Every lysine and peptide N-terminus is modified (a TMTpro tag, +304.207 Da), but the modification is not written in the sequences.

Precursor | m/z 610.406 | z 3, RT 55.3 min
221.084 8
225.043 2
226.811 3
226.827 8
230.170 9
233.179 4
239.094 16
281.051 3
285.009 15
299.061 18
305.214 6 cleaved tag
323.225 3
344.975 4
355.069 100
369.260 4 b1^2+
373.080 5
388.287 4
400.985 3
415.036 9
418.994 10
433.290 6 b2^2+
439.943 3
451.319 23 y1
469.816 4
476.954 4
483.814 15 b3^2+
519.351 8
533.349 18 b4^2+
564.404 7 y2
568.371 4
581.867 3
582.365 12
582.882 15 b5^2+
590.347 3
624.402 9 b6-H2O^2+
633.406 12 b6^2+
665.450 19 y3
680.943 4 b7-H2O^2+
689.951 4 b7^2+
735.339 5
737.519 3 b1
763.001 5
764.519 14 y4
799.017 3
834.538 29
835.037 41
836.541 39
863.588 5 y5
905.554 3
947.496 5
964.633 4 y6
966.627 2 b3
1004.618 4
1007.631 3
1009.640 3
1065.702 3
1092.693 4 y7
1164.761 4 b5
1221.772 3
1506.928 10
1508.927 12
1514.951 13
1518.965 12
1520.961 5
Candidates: {"KQTVVTIK": "near certain"}
Molecular formula: C65[13C]21H152N14[15N]6O21 | Calculated monoisotopic mass: 1828.1968 Da | Bonds covered: 7 of 7 | Organism: Bdellovibrio bacteriovorus | Neutral mass: 1828.196 Da | Order not fixed by the main ion series: none

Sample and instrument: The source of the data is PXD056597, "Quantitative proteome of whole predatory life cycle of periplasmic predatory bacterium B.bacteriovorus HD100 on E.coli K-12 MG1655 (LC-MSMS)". Organism of origin: Bdellovibrio bacteriovorus HD100. Digestion: trypsin. The instrument was Orbitrap Fusion Lumos.